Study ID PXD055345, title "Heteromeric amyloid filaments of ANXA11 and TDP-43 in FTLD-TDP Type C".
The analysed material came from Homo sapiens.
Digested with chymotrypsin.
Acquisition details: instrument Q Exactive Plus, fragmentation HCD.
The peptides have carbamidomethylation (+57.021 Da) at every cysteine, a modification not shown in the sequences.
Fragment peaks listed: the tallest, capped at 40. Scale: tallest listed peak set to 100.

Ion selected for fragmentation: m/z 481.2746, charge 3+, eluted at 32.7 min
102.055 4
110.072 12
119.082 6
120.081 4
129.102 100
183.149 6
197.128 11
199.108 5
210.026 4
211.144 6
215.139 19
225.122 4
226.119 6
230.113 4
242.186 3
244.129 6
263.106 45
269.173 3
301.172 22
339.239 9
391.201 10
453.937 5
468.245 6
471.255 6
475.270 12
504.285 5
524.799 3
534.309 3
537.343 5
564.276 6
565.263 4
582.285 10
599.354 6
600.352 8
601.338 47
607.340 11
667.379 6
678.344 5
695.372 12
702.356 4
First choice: ELDKNLKPIKPM(ox) (highly likely, 90%)
Formula: C64H112N16O19S | Precursor error: +0.6 ppm | Intensity explained: 54% | Backbone bonds with an ion: 4 of 11 | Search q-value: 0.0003 | Residues whose order the peaks leave open: E1-K7, P11-M12
Identified fragments: {"102.055": "a1", "183.149": "internal PI-CO", "199.108": "y2-CH4SO", "211.144": "internal PI", "215.139": "a2", "225.122": "b2-H2O", "242.186": "internal LK", "244.129": "internal DK", "263.106": "y2", "269.173": "y5-CH4SO^2", "301.172": "y5^2", "339.239": "internal LKP", "391.201": "y3", "468.245": "b4-H2O", "471.255": "internal LDKN", "475.270": "precursor-H2O^3", "504.285": "y4", "537.343": "y5-CH4SO", "582.285": "b5-H2O", "601.338": "y5", "695.372": "b6-H2O"}